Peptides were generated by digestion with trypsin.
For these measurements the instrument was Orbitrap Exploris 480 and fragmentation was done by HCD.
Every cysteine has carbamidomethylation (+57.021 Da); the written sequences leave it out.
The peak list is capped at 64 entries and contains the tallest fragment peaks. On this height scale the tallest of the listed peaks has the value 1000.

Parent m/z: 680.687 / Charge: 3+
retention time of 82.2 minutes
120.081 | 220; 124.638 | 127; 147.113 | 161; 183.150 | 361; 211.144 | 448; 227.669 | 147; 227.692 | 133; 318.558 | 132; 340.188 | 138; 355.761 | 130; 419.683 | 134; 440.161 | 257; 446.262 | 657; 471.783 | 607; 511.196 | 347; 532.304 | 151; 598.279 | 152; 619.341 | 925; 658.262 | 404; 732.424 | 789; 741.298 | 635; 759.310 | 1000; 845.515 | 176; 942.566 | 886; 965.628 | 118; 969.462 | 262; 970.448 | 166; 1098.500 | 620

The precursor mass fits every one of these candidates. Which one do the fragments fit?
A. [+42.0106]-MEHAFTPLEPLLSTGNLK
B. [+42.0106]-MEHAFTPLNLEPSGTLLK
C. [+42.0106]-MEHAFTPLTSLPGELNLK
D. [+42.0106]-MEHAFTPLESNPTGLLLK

Select A ([+42.0106]-MEHAFTPLEPLLSTGNLK). The counts of b and y ions that match are 14 for A, 6 for B, 6 for C and 9 for D.

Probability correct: 99%
Explained peaks:
  120.081 F immonium
  147.113 y1+
  183.150 int PL-CO
  211.144 int PL
  340.188 int PLE
  419.683 b7-H2O++
  440.161 b3+
  471.783 y9++
  511.196 b4+
  532.304 y5+
  598.279 b10++
  619.341 y6+
  658.262 b5+
  732.424 y7+
  741.298 b6-H2O+
  759.310 b6+
  845.515 y8+
  942.566 y9+
  969.462 b8+
  1098.500 b9+